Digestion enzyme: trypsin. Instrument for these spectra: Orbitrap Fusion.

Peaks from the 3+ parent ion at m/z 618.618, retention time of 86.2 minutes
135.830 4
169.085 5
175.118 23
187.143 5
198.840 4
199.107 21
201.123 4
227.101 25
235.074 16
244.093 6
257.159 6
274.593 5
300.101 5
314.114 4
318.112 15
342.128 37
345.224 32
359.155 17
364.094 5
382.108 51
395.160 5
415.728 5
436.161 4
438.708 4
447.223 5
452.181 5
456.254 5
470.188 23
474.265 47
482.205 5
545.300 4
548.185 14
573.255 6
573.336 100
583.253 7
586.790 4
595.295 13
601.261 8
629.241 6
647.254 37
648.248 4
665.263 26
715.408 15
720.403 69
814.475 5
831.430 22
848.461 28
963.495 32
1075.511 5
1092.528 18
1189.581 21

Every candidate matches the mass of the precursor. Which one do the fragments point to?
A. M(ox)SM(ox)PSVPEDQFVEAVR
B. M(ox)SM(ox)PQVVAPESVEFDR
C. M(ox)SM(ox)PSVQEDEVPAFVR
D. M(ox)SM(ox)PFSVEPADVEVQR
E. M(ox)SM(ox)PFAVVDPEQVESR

Pick A, M(ox)SM(ox)PSVPEDQFVEAVR.

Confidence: confident, 99%
What each peak is: y1 175.118, internal-PE-CO 199.107, internal-PE 227.101, b2 235.074, internal-DQ 244.093, y2-NH3 257.159, b3-CH4SO 318.112, internal-PED 342.128, y3 345.224, b3 382.108, y7-H2O++ 415.728, internal-FVEA 447.223, y4-H2O 456.254, internal-PEDQ 470.188, y4 474.265, b5-H2O 548.185, y5 573.336, y10++ 595.295, b6-CH4SO 601.261, b6-H2O 647.254, b6 665.263, y6 720.403, y7-NH3 831.430, y7 848.461, y8 963.495, y9-NH3 1075.511, y9 1092.528, y10 1189.581